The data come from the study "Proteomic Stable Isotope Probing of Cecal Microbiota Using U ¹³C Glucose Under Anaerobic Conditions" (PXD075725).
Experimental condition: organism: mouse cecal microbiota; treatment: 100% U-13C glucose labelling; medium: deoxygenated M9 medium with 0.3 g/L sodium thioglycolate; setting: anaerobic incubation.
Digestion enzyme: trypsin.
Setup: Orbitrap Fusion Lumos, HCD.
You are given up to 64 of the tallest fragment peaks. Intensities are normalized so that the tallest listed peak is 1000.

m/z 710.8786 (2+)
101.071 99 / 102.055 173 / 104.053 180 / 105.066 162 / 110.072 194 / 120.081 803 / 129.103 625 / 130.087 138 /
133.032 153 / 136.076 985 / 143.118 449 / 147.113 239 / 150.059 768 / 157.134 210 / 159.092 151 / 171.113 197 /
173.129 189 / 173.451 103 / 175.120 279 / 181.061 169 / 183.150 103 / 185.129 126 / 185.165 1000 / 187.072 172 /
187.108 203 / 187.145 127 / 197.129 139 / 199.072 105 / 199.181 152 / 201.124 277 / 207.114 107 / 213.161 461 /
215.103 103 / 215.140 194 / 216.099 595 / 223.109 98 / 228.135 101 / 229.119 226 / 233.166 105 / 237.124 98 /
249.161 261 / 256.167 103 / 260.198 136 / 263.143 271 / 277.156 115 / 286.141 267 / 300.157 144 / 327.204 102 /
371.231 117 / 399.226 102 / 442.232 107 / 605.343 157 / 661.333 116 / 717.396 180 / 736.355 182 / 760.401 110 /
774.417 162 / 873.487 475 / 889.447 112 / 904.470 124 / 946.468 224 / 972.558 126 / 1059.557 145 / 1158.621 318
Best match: VLNDKFGVVEGLM (confidence 99%)
PTMs: none
Chemical formula: C64H105N15O19S
Calculated mass: 1419.7432 Da
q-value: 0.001
Interpreted peaks:
  102.06 E immonium
  104.05 M immonium
  120.08 F immonium
  150.06 y1
  185.17 a2
  213.16 b2
  256.17 int(GVV)
  263.14 y2
  286.14 int(VEG)
  300.16 int(EGL)
  327.20 b3
  399.23 int(VEGL)
  442.23 b4
  717.40 b6
  774.42 b7
  873.49 b8
  972.56 b9
  1158.62 b11